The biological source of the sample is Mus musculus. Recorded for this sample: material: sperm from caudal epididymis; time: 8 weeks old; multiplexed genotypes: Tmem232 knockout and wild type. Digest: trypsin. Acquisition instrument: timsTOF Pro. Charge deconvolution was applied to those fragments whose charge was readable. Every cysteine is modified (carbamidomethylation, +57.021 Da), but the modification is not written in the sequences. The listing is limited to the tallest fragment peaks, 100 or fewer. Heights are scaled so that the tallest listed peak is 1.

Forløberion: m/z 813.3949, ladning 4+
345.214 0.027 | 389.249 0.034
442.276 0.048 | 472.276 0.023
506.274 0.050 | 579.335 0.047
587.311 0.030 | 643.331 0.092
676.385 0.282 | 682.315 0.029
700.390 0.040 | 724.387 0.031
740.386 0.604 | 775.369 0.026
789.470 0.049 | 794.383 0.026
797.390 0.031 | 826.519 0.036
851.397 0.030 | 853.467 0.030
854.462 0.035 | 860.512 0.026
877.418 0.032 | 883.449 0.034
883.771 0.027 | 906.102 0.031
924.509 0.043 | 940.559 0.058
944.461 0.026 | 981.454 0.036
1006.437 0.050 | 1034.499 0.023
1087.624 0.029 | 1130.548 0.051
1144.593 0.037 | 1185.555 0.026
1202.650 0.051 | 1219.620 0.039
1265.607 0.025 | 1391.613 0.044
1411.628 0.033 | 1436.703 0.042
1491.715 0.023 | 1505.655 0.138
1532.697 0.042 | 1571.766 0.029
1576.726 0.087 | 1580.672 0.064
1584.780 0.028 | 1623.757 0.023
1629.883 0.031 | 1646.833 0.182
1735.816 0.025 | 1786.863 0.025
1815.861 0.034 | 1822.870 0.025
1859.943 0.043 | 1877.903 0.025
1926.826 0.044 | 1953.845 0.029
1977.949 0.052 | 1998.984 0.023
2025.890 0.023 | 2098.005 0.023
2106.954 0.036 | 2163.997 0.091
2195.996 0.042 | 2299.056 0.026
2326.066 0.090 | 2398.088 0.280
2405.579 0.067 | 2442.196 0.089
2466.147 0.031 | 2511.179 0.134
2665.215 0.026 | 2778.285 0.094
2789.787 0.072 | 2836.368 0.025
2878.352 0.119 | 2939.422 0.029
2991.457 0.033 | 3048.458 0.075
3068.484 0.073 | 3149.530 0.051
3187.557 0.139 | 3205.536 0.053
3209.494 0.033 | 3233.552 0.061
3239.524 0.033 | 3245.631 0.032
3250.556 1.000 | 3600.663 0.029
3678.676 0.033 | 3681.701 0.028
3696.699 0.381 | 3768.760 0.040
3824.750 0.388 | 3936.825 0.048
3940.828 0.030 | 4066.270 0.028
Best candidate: TTGIVLDSGDGVTHNVPIYEGYALPHAIM(+15.99)R and a calcium ion in place of two protons (+37.947 Da), position not fixed by the fragments (probable)
Observed mass: 3249.550 Da
Marked peaks:
- y4, 506.274
- y5, 643.331
- y6, 740.386
- y7, 853.467
- y8, 924.509
- y10, 1144.593
- y12, 1436.703
- y14, 1646.833
- y16, 1859.943
- y26, 2878.352
- y27, 2991.457
- y28, 3048.458
- y29, 3149.530
- b5, 472.276
- b7, 700.390
- b14, 1391.613
- b15, 1505.655
- b17^2+, 851.397
- b19, 1977.949
- b20, 2106.954
- b21, 2163.997
- b23, 2398.088
- b24, 2511.179
- y4-CH4SO, 442.276
- y5-CH4SO, 579.335
- y6-CH4SO, 676.385
- y7-CH4SO, 789.470
- y8-CH4SO, 860.512
- precursor-CH4SO^4+, 797.390
- precursor, 3250.556